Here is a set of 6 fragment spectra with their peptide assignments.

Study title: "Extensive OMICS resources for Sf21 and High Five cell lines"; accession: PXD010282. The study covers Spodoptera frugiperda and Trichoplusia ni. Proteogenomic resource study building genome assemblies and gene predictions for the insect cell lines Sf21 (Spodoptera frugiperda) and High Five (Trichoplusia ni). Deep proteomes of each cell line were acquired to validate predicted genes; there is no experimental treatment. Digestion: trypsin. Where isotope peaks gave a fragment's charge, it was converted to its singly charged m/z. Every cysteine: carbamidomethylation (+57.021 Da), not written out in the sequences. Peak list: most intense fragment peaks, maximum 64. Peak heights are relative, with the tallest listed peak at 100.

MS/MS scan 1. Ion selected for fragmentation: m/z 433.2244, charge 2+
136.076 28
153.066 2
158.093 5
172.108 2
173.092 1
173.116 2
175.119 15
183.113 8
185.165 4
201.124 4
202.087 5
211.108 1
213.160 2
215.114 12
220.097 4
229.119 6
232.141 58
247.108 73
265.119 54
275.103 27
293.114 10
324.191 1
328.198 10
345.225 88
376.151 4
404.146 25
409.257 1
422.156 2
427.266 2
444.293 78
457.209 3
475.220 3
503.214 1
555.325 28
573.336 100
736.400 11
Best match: EYEVIGR (confident)
Modified residues: none
Explained peaks: 136.076 [immonium Y], 158.093 [y_1-NH3], 175.119 [y_1], 185.165 [int. VI-CO], 201.124 [int. EV-CO], 211.108 [int. EV-H2O], 213.160 [int. VI], 215.114 [y_2-NH3], 229.119 [int. EV], 232.141 [y_2], 265.119 [a_2], 275.103 [b_2-H2O], 293.114 [b_2], 328.198 [y_3-NH3], 345.225 [y_3], 404.146 [b_3-H2O], 422.156 [b_3], 427.266 [y_4-NH3], 444.293 [y_4], 503.214 [b_4-H2O], 555.325 [y_5-H2O], 573.336 [y_5], 736.400 [y_6]

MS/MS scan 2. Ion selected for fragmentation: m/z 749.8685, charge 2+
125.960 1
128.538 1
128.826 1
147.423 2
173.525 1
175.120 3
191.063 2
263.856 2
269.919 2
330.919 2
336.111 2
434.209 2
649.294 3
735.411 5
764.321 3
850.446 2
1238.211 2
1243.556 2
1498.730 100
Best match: VRDYDDFVSNIR (probable)
Modified residues: none
Explained peaks: 175.120 [y_1], 649.294 [b_5], 735.411 [y_6], 764.321 [b_6], 850.446 [y_7], 1243.556 [y_10], 1498.730 [p]

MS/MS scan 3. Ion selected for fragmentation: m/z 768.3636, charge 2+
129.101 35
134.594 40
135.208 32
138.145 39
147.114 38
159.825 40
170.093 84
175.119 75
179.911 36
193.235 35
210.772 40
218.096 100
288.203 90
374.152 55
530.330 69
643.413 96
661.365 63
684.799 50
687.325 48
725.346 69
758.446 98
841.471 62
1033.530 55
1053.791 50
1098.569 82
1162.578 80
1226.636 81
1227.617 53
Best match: NMQEQM(ox)DILELR (confident)
Modified residues: oxidation on M6
Explained peaks: 175.119 [y_1], 218.096 [a_2], 288.203 [y_2], 374.152 [b_3], 530.330 [y_4], 643.413 [y_5], 758.446 [y_6], 1033.530 [y_8], 1162.578 [y_9], 1226.636 [y_10-CH4SO]

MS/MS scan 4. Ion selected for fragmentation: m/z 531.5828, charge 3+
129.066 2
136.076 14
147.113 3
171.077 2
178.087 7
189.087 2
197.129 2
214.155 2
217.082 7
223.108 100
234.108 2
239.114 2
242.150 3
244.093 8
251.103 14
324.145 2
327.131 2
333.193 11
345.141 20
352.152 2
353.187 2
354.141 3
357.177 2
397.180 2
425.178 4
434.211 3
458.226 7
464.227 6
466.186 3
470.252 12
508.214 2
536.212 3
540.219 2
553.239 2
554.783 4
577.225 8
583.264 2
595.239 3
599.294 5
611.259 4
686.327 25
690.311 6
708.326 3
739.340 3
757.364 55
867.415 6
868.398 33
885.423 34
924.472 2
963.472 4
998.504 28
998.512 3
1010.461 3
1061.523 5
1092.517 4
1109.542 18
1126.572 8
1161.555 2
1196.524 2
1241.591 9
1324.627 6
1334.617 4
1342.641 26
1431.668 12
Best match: SYTDQLQASEHWK (confident)
Modified residues: none
Explained peaks: 136.076 [immonium Y], 147.113 [y_1], 189.087 [int. TD-CO], 214.155 [int. QL-CO], 217.082 [int. TD], 223.108 [a_2], 242.150 [int. QL], 244.093 [int. DQ], 251.103 [b_2], 324.145 [int. HW], 327.131 [int. TDQ-H2O], 333.193 [y_2], 345.141 [int. TDQ], 352.152 [b_3], 354.141 [int. SEH], 357.177 [int. DQL], 425.178 [int. ASEH], 434.211 [y_7-H2O++], 458.226 [int. TDQL], 470.252 [y_3], 540.219 [int. SEHW], 554.783 [y_9-H2O++], 577.225 [b_5-H2O], 595.239 [b_5], 599.294 [y_4], 686.327 [y_5], 690.311 [b_6-H2O], 708.326 [b_6], 757.364 [y_6], 867.415 [y_7-H2O], 868.398 [y_7-NH3], 885.423 [y_7], 998.504 [y_8], 1109.542 [y_9-NH3], 1126.572 [y_9], 1241.591 [y_10], 1324.627 [y_11-H2O], 1342.641 [y_11]

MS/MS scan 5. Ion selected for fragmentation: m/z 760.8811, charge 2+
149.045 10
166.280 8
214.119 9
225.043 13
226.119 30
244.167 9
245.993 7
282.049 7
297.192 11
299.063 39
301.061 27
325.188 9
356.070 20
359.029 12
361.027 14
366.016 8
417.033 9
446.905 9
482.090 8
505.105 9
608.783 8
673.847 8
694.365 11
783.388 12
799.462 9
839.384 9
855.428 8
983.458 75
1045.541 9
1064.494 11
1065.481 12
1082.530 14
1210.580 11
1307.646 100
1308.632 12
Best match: VNPGAVEAICEHPK (probable)
Modified residues: only the fixed ones
Explained peaks: 214.119 [b_2], 226.119 [int. PGA], 244.167 [y_2], 325.188 [int. PGAV], 783.388 [y_6], 983.458 [y_8], 1082.530 [y_9], 1210.580 [y_11], 1307.646 [y_12]

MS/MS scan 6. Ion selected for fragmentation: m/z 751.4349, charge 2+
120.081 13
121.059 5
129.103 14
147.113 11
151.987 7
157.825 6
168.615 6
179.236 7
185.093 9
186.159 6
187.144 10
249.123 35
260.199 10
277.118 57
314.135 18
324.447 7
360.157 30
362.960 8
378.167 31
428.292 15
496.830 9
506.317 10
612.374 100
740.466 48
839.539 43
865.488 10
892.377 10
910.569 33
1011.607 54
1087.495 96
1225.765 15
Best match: FETLTAVKPSPAIK (confident)
Modified residues: none
Explained peaks: 120.081 [immonium F], 129.103 [y_1-H2O], 147.113 [y_1], 185.093 [int. PS], 249.123 [a_2], 260.199 [y_2], 277.118 [b_2], 360.157 [b_3-H2O], 378.167 [b_3], 428.292 [y_4], 506.317 [y_10++], 612.374 [y_6], 740.466 [y_7], 839.539 [y_8], 910.569 [y_9], 1011.607 [y_10], 1225.765 [y_12]